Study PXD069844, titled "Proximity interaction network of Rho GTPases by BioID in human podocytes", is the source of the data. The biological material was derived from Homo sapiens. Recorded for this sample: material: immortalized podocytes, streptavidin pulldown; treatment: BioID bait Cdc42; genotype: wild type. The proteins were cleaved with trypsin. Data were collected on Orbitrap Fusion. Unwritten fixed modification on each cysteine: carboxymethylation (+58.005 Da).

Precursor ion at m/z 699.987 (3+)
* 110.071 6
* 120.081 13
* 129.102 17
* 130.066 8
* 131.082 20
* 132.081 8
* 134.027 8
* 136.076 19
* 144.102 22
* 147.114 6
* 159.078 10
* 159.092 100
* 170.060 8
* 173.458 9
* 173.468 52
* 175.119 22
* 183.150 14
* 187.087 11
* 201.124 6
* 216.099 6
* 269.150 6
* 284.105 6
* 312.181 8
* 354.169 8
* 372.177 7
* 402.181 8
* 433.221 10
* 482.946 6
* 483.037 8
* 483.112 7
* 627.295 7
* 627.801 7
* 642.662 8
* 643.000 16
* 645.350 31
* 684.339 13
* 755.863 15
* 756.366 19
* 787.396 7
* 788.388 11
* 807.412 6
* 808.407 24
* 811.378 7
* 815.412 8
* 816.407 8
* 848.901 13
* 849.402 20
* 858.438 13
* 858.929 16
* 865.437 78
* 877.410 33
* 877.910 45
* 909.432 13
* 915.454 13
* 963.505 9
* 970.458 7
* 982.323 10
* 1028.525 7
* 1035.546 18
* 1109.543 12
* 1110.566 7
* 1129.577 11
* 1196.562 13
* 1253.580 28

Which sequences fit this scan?
SAWGGEGSLGCGIGYGYLHR, high, 99%

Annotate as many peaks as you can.
175.119: y1, 312.181: y2, 645.350: y5, 808.407: y6, 865.437: y7, 433.221: y7^2, 1035.546: y9, 1196.562: y10, 1253.580: y11, 627.295: y11^2, 755.863: y14^2, 848.901: y16^2, 877.410: y17^2, 970.458: y18^2, 159.078: b2, 402.181: b4, 811.378: y15-18^2, 131.082: a2, 201.124: SL internal, 110.071: Imm-H, 136.076: Imm-Y, 159.092: Imm-W, 627.801: y11^2 M+1, 756.366: y14^2 M+1, 849.402: y16^2 M+1, 877.910: y17^2 M+1

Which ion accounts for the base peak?
The m/z 159.092 peak is Imm-W, meaning the immonium ion of tryptophan.

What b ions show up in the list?
b2 and b4.

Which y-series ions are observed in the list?
y1, y2, y5, y6, y7, y9, y10, y11, y14, y16, y17 and y18.